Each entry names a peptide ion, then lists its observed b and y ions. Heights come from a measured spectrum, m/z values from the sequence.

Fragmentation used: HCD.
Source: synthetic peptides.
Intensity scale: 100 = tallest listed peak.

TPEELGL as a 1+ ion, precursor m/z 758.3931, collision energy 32
132.102 2 = y1; 189.123 9 = y2; 199.108 30 = b2; 302.207 4 = y3; 328.150 49 = b3
431.250 2 = y4; 457.193 100 = b4; 570.277 27 = b5; 627.298 9 = b6; 657.345 13 = y6

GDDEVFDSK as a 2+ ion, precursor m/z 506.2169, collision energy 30
147.113 16 = y1; 173.056 47 = b2; 234.145 66 = y2; 288.083 34 = b3; 349.172 37 = y3
417.125 16 = b4; 420.193 2 = y7^2+; 496.240 100 = y4; 516.194 5 = b5; 595.309 89 = y5
724.351 34 = y6; 839.378 56 = y7

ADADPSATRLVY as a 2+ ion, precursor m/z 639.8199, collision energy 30
182.081 8 = y1; 187.071 37 = b2; 258.108 18 = b3; 281.150 5 = y2; 373.135 25 = b4
443.207 6 = b9^2+; 453.756 54 = y8^2+; 499.749 5 = b10^2+; 722.420 9 = y6; 809.452 12 = y7
906.504 100 = y8; 998.490 5 = b10; 1021.531 10 = y9; 1097.559 7 = b11

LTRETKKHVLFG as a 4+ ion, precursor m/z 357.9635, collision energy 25
215.139 2 = b2; 223.108 31 = y2; 365.216 20 = b6^2+; 371.240 4 = b3; 402.915 48 = b10^3+
405.572 22 = y10^3+; 429.264 1 = b7^2+; 439.254 53 = y11^3+; 451.938 27 = b11^3+; 465.282 1 = y8^2+
497.793 13 = b8^2+; 500.283 12 = b4; 529.803 2 = y9^2+; 547.327 100 = b9^2+; 572.319 2 = y5
601.330 2 = b5; 603.870 53 = b10^2+; 607.854 2 = y10^2+; 729.425 2 = b6; 857.520 3 = b7

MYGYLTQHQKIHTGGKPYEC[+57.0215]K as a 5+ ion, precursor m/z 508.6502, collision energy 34
147.113 26 = y1; 295.111 20 = b2; 307.143 78 = y2; 348.655 53 = y5^2+; 352.133 6 = b3
392.854 8 = y10^3+; 436.186 15 = y3; 469.724 6 = y8^2+; 515.933 4 = y13^3+; 520.247 30 = y9^2+
561.619 43 = y14^3+; 588.777 33 = y10^2+; 599.249 23 = y4; 637.988 81 = y16^3+; 645.319 14 = y11^2+
675.683 82 = y17^3+; 696.302 100 = y5; 709.366 14 = y12^2+; 730.037 20 = y18^3+; 749.044 44 = y19^3+
773.396 15 = y13^2+; 824.397 10 = y6; 841.925 42 = y14^2+; 881.419 12 = y7; 905.954 4 = y15^2+
938.440 33 = y8; 956.478 21 = y16^2+; 1013.020 6 = y17^2+; 1039.488 28 = y9; 1176.547 10 = y10
1289.631 3 = y11; 1417.726 3 = y12

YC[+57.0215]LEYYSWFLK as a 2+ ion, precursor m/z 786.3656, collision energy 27
147.113 7 = y1; 260.197 8 = y2; 324.101 90 = b2; 407.265 12 = y3; 437.185 20 = b3
566.228 16 = b4; 593.345 9 = y4; 680.377 20 = y5; 704.834 11 = y10^2+; 729.291 6 = b5
843.440 35 = y6; 892.355 1 = b6; 1006.503 56 = y7; 1135.546 66 = y8; 1248.630 100 = y9
1408.661 9 = y10

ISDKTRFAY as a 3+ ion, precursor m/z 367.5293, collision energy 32
182.081 38 = y1; 201.123 2 = b2; 253.118 5 = y2; 273.150 1 = b5^2+; 351.201 3 = b6^2+
393.219 20 = y6^2+; 400.187 2 = y3; 450.732 9 = y7^2+; 494.248 19 = y8^2+; 556.288 19 = y4
657.336 100 = y5; 785.430 38 = y6; 900.457 7 = y7